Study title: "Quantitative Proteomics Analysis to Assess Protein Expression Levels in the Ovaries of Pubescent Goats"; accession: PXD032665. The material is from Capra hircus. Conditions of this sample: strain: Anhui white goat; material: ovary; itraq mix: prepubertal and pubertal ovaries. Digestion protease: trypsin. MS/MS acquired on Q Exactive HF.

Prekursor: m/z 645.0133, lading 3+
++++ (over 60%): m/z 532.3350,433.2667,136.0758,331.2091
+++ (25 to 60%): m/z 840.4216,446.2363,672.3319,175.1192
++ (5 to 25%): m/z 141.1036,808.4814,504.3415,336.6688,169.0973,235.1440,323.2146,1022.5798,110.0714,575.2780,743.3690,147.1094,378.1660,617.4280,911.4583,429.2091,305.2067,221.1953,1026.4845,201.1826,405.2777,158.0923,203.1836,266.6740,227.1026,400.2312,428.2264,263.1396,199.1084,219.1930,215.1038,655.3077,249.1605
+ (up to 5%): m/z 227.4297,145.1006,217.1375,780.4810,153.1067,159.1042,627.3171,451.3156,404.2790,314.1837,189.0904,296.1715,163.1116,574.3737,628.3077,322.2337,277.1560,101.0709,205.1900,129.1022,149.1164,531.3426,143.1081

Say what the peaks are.
101.0709 [imm Q], 136.0758 [imm Y], 141.1036 [int(AP-CO)], 158.0923 [y1-NH3], 169.0973 [int(AP)], 175.1192 [y1], 199.1084 [int(PE-CO)], 215.1038 [int(VD)], 227.1026 [int(PE)], 235.1440 [int(YV-CO)], 249.1605 [int(IY-CO)], 263.1396 [int(YV)], 277.1560 [int(IY)], 314.1837 [y3-NH3], 331.2091 [y3], 336.6688 [y6^2+], 378.1660 [int(YVD)], 405.2777 [a1], 428.2264 [y4-H2O], 429.2091 [y4-NH3], 433.2667 [b1], 446.2363 [y4], 504.3415 [a2], 532.3350 [b2], 575.2780 [y5], 617.4280 [a3], 655.3077 [y6-NH3], 672.3319 [y6], 743.3690 [y7], 808.4814 [b4], 840.4216 [y8], 911.4583 [y9], 1022.5798 [b6], 1026.4845 [y10]

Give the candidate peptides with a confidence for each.
(itraq8)-QVIYVDAPAPEN(deam)GVR, 0.99

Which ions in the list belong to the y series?
y1, y3, y4, y5, y6, y7, y8, y9 and y10.

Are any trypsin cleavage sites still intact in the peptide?
None were missed.

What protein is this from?
Laminin subunit alpha 1 (A0A8C2SC69), residues 1229 to 1243; the same sequence is also encoded elsewhere (other genes: 1).

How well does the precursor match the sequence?
That is an error of -4.1 ppm, since the calculated m/z is 645.0159.